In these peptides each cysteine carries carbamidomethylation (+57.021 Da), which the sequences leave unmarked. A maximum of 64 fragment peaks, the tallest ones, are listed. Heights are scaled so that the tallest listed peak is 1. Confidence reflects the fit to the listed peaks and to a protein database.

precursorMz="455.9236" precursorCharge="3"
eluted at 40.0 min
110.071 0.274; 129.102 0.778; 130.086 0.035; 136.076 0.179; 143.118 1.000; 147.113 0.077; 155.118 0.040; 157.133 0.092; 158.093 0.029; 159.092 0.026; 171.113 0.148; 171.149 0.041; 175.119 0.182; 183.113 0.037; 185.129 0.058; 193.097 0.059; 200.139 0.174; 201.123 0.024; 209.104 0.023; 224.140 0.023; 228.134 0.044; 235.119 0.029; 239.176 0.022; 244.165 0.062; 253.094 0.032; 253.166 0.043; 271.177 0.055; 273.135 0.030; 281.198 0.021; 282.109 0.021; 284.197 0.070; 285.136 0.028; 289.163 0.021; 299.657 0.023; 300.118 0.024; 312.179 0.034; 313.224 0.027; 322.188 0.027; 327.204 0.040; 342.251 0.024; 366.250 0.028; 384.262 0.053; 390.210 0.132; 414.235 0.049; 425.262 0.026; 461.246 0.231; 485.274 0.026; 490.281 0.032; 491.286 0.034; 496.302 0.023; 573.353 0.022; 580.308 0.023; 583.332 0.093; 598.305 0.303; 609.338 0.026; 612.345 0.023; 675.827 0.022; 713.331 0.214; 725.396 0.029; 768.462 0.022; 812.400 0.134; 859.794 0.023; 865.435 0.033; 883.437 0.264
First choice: GIIAKAVDHATNR
Probability: 0.99
Mods: none
Calculated mass: 1364.7524 Da
Precursor error: -2.5 ppm
Explained intensity: 62%
Backbone bonds with an ion: 10 of 12
Protein's organism: Homo sapiens
Precursor neutral mass: 1364.749 Da
Order not fixed by the main ion series: G1-I2, A4-K5
Fragment assignments:
110.071 0.274 (imm(H)); 129.102 0.778 (?); 130.086 0.035 (?); 136.076 0.179 (?); 143.118 1.000 (a2); 147.113 0.077 (?); 155.118 0.040 (?); 157.133 0.092 (internal-IA-CO); 158.093 0.029 (y1-NH3); 159.092 0.026 (?); 171.113 0.148 (b2); 171.149 0.041 (?); 175.119 0.182 (y1); 183.113 0.037 (?); 185.129 0.058 (internal-IA); 193.097 0.059 (?); 200.139 0.174 (internal-AK); 201.123 0.024 (?); 209.104 0.023 (internal-HA); 224.140 0.023 (?); 228.134 0.044 (?); 235.119 0.029 (?); 239.176 0.022 (?); 244.165 0.062 (?); 253.094 0.032 (internal-DH); 253.166 0.043 (?); 271.177 0.055 (internal-AKA); 273.135 0.030 (?); 281.198 0.021 (?); 282.109 0.021 (?); 284.197 0.070 (b3); 285.136 0.028 (?); 289.163 0.021 (y2); 299.657 0.023 (y5^2); 300.118 0.024 (?); 312.179 0.034 (?); 313.224 0.027 (internal-IAK); 322.188 0.027 (?); 327.204 0.040 (?); 342.251 0.024 (?); 366.250 0.028 (?); 384.262 0.053 (internal-IAKA); 390.210 0.132 (y3); 414.235 0.049 (internal-KAVD); 425.262 0.026 (?); 461.246 0.231 (y4); 485.274 0.026 (?); 490.281 0.032 (?); 491.286 0.034 (?); 496.302 0.023 (?); 573.353 0.022 (?); 580.308 0.023 (?); 583.332 0.093 (?); 598.305 0.303 (y5); 609.338 0.026 (?); 612.345 0.023 (?); 675.827 0.022 (?); 713.331 0.214 (y6); 725.396 0.029 (?); 768.462 0.022 (b8); 812.400 0.134 (y7); 859.794 0.023 (?); 865.435 0.033 (y8-H2O); 883.437 0.264 (y8)

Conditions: The biological source of the sample is Homo sapiens. Sample conditions: clinical group: histologically normal; time: adult; material: heart; extract: basic reversed-phase peptide fractionation; method: basic reversed-phase fractionation, LTQ Orbitrap Elite; fraction: 15. Proteins were proteolysed with trypsin. Spectra were acquired by HCD fragmentation.